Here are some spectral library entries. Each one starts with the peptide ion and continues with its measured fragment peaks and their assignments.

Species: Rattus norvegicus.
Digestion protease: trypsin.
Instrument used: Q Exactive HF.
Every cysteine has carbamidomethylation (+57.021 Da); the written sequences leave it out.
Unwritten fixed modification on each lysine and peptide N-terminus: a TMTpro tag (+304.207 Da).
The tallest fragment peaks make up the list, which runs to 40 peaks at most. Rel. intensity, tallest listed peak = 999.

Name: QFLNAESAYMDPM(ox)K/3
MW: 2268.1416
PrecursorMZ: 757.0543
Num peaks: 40
120.081 97 F immonium
136.076 333 Y immonium
186.087 41 internal NA
230.170 48
267.117 39
270.109 101
305.215 78 whole tag
323.225 45
388.290 71
410.138 49 internal YMD
418.299 37
433.273 219 b1
451.320 309 y1
534.358 141 y2-CH4SO
548.373 100
580.342 480 b2
598.356 134 y2
631.411 644 y3-CH4SO
665.432 46 a3
693.427 560 b3
695.409 999 y3
746.438 150 y4-CH4SO
779.476 37 a4
807.469 620 b4
810.436 171 y4
877.476 49 y5-CH4SO
878.506 613 b5
941.476 71 y5
990.522 40 b6-NH3
1007.549 215 b6
1059.545 71
1076.568 198 b7-H2O
1094.578 150 b7
1147.605 128 b8-H2O
1165.619 173 b8
1328.683 51 b9
1352.807 48
1356.821 98
1513.931 172
2468.342 38
Estimated confidence: confident, 99%

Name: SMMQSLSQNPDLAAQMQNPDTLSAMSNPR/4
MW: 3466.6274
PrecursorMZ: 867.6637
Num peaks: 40
198.087 88
213.087 185 internal PD
272.172 147 y2
326.171 112 internal PDL
397.208 94 internal PDLA
426.208 192
473.247 130 y4
523.287 257 b2
596.305 97 internal PDLAAQ
604.288 196 y5
654.329 385 b3
675.326 235 y6
762.357 659 y7
782.387 426 b4
851.408 330 b5-H2O
869.418 536 b5
875.441 226 y8
935.486 86
964.492 215 b6-H2O
976.489 335 y9
982.503 325 b6
1051.524 125 b7-H2O
1069.536 228 b7
1091.516 132 y10
1170.556 132 y11-H2O
1179.583 91 b8-H2O
1188.568 999 y11
1193.702 129
1197.594 106 b8
1292.770 96
1294.611 193 b9-NH3
1302.612 251 y12
1311.636 312 b9
1430.671 116 y13
1506.691 170 b11-NH3
1519.897 190
1561.712 91 y14
1632.981 113
1716.018 156
1734.007 175
Estimated confidence: confident, 99%

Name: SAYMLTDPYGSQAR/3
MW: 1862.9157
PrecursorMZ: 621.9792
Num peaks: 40
110.071 44
136.076 119 Y immonium
175.119 74 y1
185.092 51
230.170 46
233.128 71
305.215 58 whole tag
392.247 48 b1
418.299 63
451.320 167
463.284 193 b2
518.268 214 y5
523.287 65
564.404 70
598.353 82 a3
626.347 669 b3
636.371 61
665.452 49
681.332 236 y6
729.393 78 a4
752.484 66
757.388 559 b4
761.358 53 y7-NH3
778.384 999 y7
825.516 64
866.425 121
870.471 74 b5
893.411 98 y8
994.459 89 y9
1013.460 48
1082.672 117
1086.546 46 b7
1087.688 220
1123.623 48
1242.808 229
1380.779 151
1451.816 126
1580.859 127
1679.927 100
1766.959 212
Estimated confidence: confident, 99%

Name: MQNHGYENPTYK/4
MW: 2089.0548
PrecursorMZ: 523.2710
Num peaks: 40
110.071 293 H immonium
136.076 410 Y immonium
149.075 60
171.113 200
230.170 105
252.109 66 internal NH
260.107 62
305.215 160 whole tag
323.225 369
388.288 114
440.283 121
444.221 56
451.320 738 y1
483.214 47
568.779 65
574.275 61
614.384 999 y2
622.278 49
654.346 53
715.431 163 y3
725.417 82
768.386 156
905.444 200
1016.479 67
1019.488 148
1035.501 99 b6
1130.521 220
1164.543 245 b7
1233.564 146
1244.689 90
1245.634 81
1250.592 81 a8
1252.653 72
1261.560 158 b8-NH3
1278.586 946 b8
1310.608 47
1405.769 189
1410.783 519
1458.678 65 b10-H2O
1566.905 419
Estimated confidence: confident, 99%